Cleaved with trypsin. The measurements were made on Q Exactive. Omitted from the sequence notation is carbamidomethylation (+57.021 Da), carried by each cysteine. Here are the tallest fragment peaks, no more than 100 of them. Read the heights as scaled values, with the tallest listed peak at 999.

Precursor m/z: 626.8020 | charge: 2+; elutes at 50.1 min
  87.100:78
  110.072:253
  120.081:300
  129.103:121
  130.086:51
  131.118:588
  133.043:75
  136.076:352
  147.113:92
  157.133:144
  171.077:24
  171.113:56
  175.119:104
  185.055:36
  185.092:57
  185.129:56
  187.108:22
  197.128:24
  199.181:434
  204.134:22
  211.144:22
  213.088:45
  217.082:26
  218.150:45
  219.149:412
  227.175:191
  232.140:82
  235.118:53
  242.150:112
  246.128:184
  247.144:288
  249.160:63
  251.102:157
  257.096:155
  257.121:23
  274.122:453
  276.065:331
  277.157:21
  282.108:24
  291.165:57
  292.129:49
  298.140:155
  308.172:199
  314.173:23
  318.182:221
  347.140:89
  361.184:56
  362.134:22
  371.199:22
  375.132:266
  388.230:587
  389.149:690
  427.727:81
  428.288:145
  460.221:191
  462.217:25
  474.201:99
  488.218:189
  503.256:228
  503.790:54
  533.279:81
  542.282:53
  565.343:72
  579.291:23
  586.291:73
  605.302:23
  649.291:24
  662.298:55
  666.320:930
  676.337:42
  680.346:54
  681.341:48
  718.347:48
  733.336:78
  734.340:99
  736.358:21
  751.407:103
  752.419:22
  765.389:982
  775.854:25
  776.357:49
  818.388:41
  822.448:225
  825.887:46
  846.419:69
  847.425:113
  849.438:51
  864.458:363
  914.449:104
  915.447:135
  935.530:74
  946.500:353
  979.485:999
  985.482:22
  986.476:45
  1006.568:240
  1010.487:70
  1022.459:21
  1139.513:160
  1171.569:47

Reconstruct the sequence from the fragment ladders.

Precursor: m/z 626.8020; charge: 2+; neutral mass: 1251.589 Da.

Reading from the C-terminal end, the y series starts at water plus a proton (19.018):
y1 175.119: +156.101 = R
y2 232.140: +57.021 = G
y 388.230: +156.090 = possibly R, or G + V
y 503.256: +115.026 = D
y 666.320: +163.064 = Y
y 765.389: +99.069 = V
y 864.458: +99.069 = V
y 979.485: +115.027 = D
y 1139.513: +160.028 = C(+57.02)
From: last y ion; to: whole peptide (MH+); difference: 113.08 = L/I

The b ions, taken from the N-terminus, build up from a proton (1.007):
b2 274.122: +273.115 = possibly C(+57.02) + L/I, or S + W
b3 389.149: +115.027 = D
b4 488.218: +99.069 = V

Partial sequence: LCDVVYD[156.090 Da]GR. L = Leu or Ile.

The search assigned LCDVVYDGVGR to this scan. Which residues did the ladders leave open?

GV accounts for the 156.090 gap (calc. 156.090).
Its calculated mass is 1251.592 Da, and the precursor gives 1251.589.

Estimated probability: 99%
Annotated peaks:
133.043  imm(C(cam))
136.076  imm(Y)
175.119  y1
232.140  y2
246.128  a2
274.122  b2
276.065  internal CD
314.173  internal DVV
371.199  y4-NH3
375.132  internal CDV
388.230  y4
389.149  b3
460.221  a4
474.201  internal CDVV
488.218  b4
503.256  y5
649.291  y6-NH3
666.320  y6
765.389  y7
847.425  y8-NH3
864.458  y8
979.485  y9
1139.513  y10